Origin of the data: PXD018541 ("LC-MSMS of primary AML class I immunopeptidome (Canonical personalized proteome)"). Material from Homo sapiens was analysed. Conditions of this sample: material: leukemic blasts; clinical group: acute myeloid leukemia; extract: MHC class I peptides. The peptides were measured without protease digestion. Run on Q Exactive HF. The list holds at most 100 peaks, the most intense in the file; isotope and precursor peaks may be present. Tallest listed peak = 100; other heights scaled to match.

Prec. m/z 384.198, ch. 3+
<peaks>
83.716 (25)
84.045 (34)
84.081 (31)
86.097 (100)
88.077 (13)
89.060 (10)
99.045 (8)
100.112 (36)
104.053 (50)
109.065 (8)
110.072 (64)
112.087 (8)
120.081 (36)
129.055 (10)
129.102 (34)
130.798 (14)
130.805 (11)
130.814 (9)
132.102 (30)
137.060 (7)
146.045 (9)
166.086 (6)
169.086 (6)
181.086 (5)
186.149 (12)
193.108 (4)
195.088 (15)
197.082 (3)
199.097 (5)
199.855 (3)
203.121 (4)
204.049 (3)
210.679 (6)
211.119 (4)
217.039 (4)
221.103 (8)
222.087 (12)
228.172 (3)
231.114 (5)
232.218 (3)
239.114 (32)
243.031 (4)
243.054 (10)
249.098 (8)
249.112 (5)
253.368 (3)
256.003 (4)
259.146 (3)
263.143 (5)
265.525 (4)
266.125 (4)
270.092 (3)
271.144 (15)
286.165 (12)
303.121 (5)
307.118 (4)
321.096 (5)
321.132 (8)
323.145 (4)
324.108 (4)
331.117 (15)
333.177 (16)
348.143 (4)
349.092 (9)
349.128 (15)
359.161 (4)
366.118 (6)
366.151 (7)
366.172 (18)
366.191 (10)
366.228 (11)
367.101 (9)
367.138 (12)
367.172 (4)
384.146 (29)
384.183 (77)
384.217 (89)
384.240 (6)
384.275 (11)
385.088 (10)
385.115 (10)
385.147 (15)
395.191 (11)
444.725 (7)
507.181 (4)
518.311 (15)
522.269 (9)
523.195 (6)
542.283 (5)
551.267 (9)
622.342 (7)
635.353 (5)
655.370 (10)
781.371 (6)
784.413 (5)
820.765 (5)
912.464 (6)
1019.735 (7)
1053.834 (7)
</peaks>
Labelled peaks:
mz,ion
132.102,y1
263.143,y2
518.311,y4
655.370,y5
784.413,y6
912.464,y7
239.114,b2
395.191,b6^2
444.725,b7^2
221.103,b2-18
211.119,a2
551.267,QEHR internal
84.045,E-18 immonium
86.097,L/I immonium
104.053,M immonium
110.072,H immonium
112.087,R-17 immonium
Possible identities:
1) THQEHRVML, very strong, 99%
Modifications: none; Formula: C48H79N17O14S; Calculated mass: 1149.5713 Da; Matched intensity: 30%; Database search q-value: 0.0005; Protein match: Vinculin (VCL, P18206); Protein's organism: Homo sapiens; Precursor neutral mass: 1149.572 Da; Residues whose order the peaks leave open: T1-H2